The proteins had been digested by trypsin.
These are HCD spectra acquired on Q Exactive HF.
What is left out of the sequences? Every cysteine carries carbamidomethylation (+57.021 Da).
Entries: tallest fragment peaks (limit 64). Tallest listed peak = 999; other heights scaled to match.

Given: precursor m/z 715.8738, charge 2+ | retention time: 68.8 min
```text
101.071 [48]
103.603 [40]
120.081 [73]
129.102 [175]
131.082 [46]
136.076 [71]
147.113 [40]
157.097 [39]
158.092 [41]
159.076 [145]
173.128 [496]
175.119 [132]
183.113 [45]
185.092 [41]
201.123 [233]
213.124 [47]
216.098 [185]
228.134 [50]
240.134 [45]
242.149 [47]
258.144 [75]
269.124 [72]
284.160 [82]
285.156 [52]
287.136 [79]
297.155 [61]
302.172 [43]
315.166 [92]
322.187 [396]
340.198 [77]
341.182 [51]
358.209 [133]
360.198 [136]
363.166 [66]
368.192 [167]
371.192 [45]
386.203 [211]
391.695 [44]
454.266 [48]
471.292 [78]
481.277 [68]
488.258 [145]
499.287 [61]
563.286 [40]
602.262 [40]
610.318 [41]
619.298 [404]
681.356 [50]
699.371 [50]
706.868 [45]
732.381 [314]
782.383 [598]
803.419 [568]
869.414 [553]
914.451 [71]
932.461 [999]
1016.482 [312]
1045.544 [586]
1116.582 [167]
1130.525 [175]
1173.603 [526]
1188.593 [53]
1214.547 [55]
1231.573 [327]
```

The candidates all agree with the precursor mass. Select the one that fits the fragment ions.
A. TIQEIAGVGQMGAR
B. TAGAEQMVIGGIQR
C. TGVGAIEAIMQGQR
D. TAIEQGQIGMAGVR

C fits best.

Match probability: 0.99
Fragment annotation:
y1	175.119
y3	360.198
y4	488.258
y5	619.298
y6	732.381
y7	803.419
y8	932.461
y9	1045.544
y10	1116.582
y11	1173.603
b2	159.076
b3	258.144
b4	315.166
b5	386.203
b6	499.287
b8	699.371
y1-NH3	158.092
y8-H2O	914.451
b3-H2O	240.134
b4-H2O	297.155
b5-H2O	368.192
b6-H2O	481.277
b7-H2O	610.318
b8-H2O	681.356
a2	131.082
a5	358.209
a6	471.292
precursor-H2O^2	706.868
internal GV-CO	129.102
internal GV	157.097
internal VGA	228.134
internal GAI	242.149
internal GVGA	285.156
internal GAIE	371.192
imm(Q)	101.071
Further peaks fit a co-eluting peptide: TVTNFSPTFDFR (2+, m/z 716.35): b2 201.123, b3 302.172, y2 322.187, b5 563.286, y6 782.383, y7 869.414, y8 1016.482, y9 1130.525, y10 1231.573